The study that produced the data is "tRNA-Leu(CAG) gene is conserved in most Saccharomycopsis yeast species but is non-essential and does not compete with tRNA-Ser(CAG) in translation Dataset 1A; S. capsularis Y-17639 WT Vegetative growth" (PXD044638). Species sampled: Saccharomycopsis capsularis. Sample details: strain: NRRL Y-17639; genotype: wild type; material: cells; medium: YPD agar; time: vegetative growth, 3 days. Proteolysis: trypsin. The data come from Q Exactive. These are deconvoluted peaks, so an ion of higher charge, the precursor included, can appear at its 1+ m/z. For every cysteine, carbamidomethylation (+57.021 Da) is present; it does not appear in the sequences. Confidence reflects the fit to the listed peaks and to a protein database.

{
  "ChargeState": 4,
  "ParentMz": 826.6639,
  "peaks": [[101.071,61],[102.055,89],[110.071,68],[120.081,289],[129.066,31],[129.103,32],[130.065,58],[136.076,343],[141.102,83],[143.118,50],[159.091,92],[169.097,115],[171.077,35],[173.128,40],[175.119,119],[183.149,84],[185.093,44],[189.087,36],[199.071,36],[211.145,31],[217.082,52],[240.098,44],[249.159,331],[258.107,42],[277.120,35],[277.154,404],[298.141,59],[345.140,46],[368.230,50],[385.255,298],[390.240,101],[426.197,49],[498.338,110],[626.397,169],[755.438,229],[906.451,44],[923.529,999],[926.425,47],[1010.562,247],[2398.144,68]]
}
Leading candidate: YLIATSEQPISAYHAGEWFESPAEQLPIR - 90%
Modifications: none
Elemental formula: C152H223N37O46
Share of listed intensity explained: 94%
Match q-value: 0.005
Source protein: serine--tRNA ligase (DASC09_045240, A0AAV5QRX1)
Location: 242-270
Residues whose order the peaks leave open: Y1-L2, A4-Q8, P9-E20, P22-A23, P27-I28
Peak annotations:
m/z 101.07: imm. Q
m/z 102.06: imm. E
m/z 110.07: imm. H
m/z 120.08: imm. F
m/z 129.07: AG internal
m/z 136.08: imm. Y
m/z 141.10: PA-CO internal
m/z 159.09: imm. W
m/z 169.10: PA internal
m/z 171.08: TS-H2O internal
m/z 175.12: y1
m/z 183.15: PI-CO internal
m/z 185.09: SP internal
m/z 189.09: TS internal
m/z 199.07: SE-H2O internal
m/z 211.15: PI internal
m/z 217.08: SE internal
m/z 240.10: EQ-H2O internal
m/z 249.16: a2
m/z 258.11: EQ internal
m/z 277.15: b2
m/z 298.14: PAE internal
m/z 345.14: SEQ internal
m/z 368.23: y3-NH3
m/z 385.26: y3
m/z 390.24: b3
m/z 426.20: PAEQ internal
m/z 498.34: y4
m/z 626.40: y5
m/z 755.44: y6
m/z 906.45: b8
m/z 923.53: y8
m/z 1010.56: y9